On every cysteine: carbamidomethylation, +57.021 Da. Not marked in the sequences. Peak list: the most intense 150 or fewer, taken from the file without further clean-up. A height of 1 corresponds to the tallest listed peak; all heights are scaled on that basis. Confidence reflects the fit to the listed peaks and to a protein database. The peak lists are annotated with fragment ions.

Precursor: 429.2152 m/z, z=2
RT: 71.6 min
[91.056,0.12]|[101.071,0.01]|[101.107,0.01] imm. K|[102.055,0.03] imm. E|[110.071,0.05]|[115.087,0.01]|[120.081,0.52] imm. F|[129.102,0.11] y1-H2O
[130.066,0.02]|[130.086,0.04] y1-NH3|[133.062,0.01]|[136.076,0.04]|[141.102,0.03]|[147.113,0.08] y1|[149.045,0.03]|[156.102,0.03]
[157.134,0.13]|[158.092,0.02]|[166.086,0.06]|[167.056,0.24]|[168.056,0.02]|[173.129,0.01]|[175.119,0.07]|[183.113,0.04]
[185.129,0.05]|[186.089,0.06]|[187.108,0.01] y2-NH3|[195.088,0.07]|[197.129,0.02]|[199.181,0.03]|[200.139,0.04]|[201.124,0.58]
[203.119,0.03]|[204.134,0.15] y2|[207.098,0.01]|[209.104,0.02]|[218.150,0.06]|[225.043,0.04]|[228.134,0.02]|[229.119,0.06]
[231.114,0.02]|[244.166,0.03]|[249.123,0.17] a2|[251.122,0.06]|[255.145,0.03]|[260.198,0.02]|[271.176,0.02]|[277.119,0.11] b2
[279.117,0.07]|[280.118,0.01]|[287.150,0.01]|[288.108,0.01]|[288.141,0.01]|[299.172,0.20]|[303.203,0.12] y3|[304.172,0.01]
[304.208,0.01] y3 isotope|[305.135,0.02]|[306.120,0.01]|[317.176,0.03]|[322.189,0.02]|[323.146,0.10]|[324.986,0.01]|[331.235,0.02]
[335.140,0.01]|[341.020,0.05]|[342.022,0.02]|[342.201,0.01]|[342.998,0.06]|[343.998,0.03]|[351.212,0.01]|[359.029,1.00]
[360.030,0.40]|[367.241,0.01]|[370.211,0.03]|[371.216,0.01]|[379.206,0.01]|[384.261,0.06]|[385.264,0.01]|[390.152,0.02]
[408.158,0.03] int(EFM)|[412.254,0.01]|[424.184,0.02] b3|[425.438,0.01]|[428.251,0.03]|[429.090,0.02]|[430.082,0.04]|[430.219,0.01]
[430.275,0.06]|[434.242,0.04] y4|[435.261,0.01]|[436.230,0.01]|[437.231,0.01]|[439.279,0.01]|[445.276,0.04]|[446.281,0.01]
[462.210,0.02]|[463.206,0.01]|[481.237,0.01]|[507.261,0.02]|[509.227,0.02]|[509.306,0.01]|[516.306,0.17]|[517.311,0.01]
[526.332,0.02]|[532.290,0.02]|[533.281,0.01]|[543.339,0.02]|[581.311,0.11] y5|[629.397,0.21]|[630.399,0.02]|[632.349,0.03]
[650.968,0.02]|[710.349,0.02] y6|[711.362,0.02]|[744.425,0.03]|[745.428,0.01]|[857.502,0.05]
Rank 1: FEFMVGK (prob. 99%)
Chemical formula: C41H60N8O10S
Calculated monoisotopic mass: 856.4153 Da
Bond coverage: 6 of 6
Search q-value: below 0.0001
Source protein: non-specific serine/threonine protein kinase (g.40579, A0A1B6GMX9)
Position in protein: 62-68
Precursor neutral mass: 856.416 Da
Order taken from the database: none

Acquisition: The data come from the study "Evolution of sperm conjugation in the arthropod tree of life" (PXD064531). Digested with trypsin. Instrument = Orbitrap Fusion Lumos.